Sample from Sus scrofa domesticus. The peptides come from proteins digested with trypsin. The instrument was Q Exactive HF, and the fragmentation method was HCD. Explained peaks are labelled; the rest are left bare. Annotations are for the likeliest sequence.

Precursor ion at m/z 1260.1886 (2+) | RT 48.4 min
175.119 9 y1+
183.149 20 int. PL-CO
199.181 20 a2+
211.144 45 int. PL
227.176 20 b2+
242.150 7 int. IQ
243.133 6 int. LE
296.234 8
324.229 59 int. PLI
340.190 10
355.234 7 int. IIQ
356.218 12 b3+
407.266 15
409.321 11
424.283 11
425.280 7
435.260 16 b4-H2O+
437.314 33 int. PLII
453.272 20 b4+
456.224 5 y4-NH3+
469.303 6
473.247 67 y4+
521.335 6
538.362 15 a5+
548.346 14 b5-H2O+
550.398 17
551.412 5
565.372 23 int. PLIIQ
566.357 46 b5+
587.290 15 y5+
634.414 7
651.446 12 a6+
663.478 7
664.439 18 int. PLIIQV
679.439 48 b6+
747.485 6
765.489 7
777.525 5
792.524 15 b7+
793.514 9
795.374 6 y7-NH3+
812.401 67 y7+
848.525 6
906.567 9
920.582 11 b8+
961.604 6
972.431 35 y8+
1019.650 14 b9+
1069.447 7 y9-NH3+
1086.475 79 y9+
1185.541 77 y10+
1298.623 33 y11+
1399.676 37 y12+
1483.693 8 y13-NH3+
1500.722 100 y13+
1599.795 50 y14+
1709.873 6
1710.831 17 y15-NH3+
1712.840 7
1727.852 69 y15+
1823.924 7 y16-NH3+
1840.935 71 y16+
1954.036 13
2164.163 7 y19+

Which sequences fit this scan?
LLEPLIIQVTTLVNC[+57.0215]PQNPSNR (prob. 0.99)